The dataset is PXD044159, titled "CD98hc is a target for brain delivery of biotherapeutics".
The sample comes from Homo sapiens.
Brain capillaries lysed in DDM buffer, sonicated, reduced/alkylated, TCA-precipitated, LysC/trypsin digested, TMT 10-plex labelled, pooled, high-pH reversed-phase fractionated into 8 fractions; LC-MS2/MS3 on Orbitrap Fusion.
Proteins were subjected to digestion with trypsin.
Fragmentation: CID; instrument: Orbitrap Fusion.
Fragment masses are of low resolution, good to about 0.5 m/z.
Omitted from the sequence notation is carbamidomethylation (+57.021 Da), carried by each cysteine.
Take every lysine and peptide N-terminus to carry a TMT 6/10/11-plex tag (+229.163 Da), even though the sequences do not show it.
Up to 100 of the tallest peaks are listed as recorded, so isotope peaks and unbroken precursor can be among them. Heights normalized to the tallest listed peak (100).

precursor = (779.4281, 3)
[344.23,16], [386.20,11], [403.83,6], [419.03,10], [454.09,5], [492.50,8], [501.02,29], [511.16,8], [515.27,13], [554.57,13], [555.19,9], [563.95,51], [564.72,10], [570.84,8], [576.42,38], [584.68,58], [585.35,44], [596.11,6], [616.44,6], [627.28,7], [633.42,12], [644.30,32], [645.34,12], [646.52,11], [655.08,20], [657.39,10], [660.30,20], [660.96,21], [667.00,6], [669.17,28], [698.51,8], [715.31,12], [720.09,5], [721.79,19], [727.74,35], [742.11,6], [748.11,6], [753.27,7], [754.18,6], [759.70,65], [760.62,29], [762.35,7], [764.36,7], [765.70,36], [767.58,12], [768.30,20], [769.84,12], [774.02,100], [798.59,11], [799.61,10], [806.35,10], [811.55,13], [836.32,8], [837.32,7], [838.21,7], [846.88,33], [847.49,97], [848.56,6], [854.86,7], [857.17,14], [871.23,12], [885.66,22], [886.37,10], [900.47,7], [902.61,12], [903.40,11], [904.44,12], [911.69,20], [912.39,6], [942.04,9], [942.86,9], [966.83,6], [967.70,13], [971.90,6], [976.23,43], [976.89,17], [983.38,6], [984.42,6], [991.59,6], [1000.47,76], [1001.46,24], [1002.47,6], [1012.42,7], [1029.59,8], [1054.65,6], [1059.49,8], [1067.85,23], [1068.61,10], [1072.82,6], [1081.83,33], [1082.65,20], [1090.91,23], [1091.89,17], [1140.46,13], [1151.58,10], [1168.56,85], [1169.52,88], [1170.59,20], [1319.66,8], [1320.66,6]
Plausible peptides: {"REEAPSLRPAPPPISGGGYR": 0.99}
Mods: only the fixed ones | Elemental formula: C100[13C]4H167N30[15N]O30 | Theoretical neutral mass: 2335.2600 Da | Explained intensity: 36% | Protein match: Fibrinogen beta chain (FGB, P02675) | Neutral mass: 2335.262 Da
Peak assignments: 386.20 -> b1, 403.83 -> y8++, 501.02 -> y10++, 511.16 -> b12+++, 515.27 -> b2, 584.68 -> y12++, 596.11 -> y6, 616.44 -> a3, 627.28 -> b3-NH3, 633.42 -> b9++, 644.30 -> b3, 645.34 -> b3 isotope, 669.17 -> b10++, 715.31 -> b4, 765.70 -> b12++, 806.35 -> y8, 811.55 -> y16++, 846.88 -> y17++, 871.23 -> b14++, 886.37 -> y9-NH3, 911.69 -> y18++, 976.23 -> y19++, 1000.47 -> y10, 1001.46 -> y10 isotope, 1012.42 -> b7, 1081.83 -> b19++, 1151.58 -> b8-NH3 or y12-NH3, 1168.56 -> y12 or b8, 1319.66 -> b10-NH3, 1320.66 -> b10-NH3 isotope